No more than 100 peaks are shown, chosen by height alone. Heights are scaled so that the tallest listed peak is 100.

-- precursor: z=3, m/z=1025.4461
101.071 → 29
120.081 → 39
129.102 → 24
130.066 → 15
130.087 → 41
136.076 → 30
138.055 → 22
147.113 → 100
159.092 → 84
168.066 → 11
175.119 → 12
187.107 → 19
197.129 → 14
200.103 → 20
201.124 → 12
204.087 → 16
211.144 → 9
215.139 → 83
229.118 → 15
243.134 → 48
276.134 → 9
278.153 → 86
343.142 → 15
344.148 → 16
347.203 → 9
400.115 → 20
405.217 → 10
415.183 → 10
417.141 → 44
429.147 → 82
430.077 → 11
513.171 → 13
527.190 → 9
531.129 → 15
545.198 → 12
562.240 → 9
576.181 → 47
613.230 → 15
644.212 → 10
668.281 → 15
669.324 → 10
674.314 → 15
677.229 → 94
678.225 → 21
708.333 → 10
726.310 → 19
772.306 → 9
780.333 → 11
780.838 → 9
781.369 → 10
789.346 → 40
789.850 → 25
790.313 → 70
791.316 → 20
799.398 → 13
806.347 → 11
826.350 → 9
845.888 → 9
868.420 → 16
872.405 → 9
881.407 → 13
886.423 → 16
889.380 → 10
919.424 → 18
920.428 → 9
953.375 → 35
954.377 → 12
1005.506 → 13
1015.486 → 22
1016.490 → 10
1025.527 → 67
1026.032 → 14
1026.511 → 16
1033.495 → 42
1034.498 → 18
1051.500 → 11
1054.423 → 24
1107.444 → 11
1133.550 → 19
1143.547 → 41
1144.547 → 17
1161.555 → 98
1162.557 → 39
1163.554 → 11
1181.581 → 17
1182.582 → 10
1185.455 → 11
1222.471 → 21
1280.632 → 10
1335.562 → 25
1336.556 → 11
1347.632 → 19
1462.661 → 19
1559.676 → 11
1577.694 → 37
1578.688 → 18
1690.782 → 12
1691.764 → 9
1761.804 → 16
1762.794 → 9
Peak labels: {"101.071": "immonium Q", "120.081": "immonium F", "129.102": "y1-H2O", "130.087": "y1-NH3", "136.076": "immonium Y", "147.113": "y1", "159.092": "immonium W", "200.103": "int(AQ)", "201.124": "int(DL-CO)", "215.139": "a2", "229.118": "int(DL)", "243.134": "b2", "276.134": "int(FQ)", "278.153": "y2", "415.183": "int(DDLA)", "417.141": "int(WDD)", "429.147": "y3", "430.077": "int(M[Oxidation]C[Trioxidation]M)", "513.171": "int(LTM[Oxidation]C[Trioxidation])", "545.198": "int(QWDD)", "576.181": "y4", "613.230": "y5-CH4SO", "674.314": "b11(2+)", "677.229": "y5", "772.306": "y6-H2O", "789.346": "b13(2+)", "789.850": "b13(2+)+i", "790.313": "y6", "791.316": "y6+i", "799.398": "b7", "845.888": "b14(2+)", "868.420": "b8-H2O", "872.405": "b15-H2O(2+)", "881.407": "b15(2+)", "886.423": "b8", "889.380": "y7-CH4SO", "953.375": "y7", "954.377": "y7+i", "1005.506": "a9", "1015.486": "b9-H2O", "1016.490": "b9-H2O+i", "1033.495": "b9", "1034.498": "b9+i", "1054.423": "y8", "1133.550": "a10", "1143.547": "b10-H2O", "1144.547": "b10-H2O+i", "1161.555": "b10", "1162.557": "b10+i", "1163.554": "b10+2i", "1185.455": "y9", "1347.632": "b11", "1462.661": "b12", "1559.676": "b13-H2O", "1577.694": "b13", "1578.688": "b13+i", "1690.782": "b14", "1761.804": "b15", "1762.794": "b15+i"}
First choice: EILGDRDSFQWDDLAQMTYLTM[Oxidation]C[Trioxidation]MK
Match confidence: 90%
Modifications: oxidation on M22 and trioxidation on C23
Intensity explained: 74%
Bonds covered: 19 of 24
Protein's organism: Mus musculus
Residues the ladder does not order: E1-I2, L3-D7

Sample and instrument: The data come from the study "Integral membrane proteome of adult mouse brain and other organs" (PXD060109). The sample was taken from Mus musculus. Conditions of this sample: genotype: wild type; material: kidney; extract: integral membrane fraction (carbonate-extracted); time: adult. Cleaved with trypsin.